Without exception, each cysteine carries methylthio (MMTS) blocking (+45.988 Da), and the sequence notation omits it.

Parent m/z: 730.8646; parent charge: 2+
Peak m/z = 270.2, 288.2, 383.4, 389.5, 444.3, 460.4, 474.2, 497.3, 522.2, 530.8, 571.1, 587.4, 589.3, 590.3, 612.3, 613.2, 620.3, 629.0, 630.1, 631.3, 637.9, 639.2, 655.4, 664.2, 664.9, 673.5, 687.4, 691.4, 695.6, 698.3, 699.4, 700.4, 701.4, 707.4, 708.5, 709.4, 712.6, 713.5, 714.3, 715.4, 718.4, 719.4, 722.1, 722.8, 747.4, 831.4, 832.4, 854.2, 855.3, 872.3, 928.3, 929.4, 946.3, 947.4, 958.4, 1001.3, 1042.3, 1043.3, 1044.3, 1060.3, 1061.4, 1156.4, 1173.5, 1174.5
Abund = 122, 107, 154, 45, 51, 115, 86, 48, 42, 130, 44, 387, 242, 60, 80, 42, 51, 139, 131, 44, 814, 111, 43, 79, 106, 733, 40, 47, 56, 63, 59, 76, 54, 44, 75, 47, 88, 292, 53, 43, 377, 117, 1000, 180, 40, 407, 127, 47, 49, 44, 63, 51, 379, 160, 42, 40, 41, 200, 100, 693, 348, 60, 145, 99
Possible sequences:
- DATLNDIEEANKK, secure, 99%
Theoretical neutral mass: 1459.7155 Da | Intensity explained: 75% | Cleavages seen: 9 of 12 | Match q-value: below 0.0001 | Precursor neutral mass: 1459.715 Da
Fragment matches: precursor-H2O 2+ at 722.1 | y11 2+ at 637.9 | y12 2+ at 673.5 | y9 at 1060.3 | y7 at 831.4 | y10 2+ at 587.4 | y8 at 946.3 | y6 at 718.4 | y9 isotope at 1061.4 | y5 at 589.3 | y9-NH3 at 1043.3 | y8 isotope at 947.4 | y10 at 1173.5 | y11-H2O 2+ at 629.0 | y9 2+ at 530.8 | y7 isotope at 832.4 | b3-H2O at 270.2 | y6 isotope at 719.4 | y4 at 460.4 | b3 at 288.2 | y9-NH3 isotope at 1044.3 | y10 isotope at 1174.5 | b6-H2O at 612.3 | y8-H2O at 928.3 | y5 isotope at 590.3 | b8-NH3 at 855.3 | b5-H2O at 497.3 | b8-H2O at 854.2 | b8 at 872.3 | y9-H2O at 1042.3 | b9 at 1001.3

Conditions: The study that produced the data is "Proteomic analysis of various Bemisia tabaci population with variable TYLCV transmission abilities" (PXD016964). The sample originates from Bemisia tabaci. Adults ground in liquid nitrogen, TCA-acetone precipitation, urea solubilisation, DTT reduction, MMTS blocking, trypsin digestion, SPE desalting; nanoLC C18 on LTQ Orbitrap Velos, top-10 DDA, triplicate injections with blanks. Recorded for this sample: material: whole adult insects; medium: cotton seedlings. The proteins underwent trypsin digestion. Instrument of acquisition: LTQ Orbitrap Velos. Fragments were measured at unit resolution, so match them within 0.5 m/z.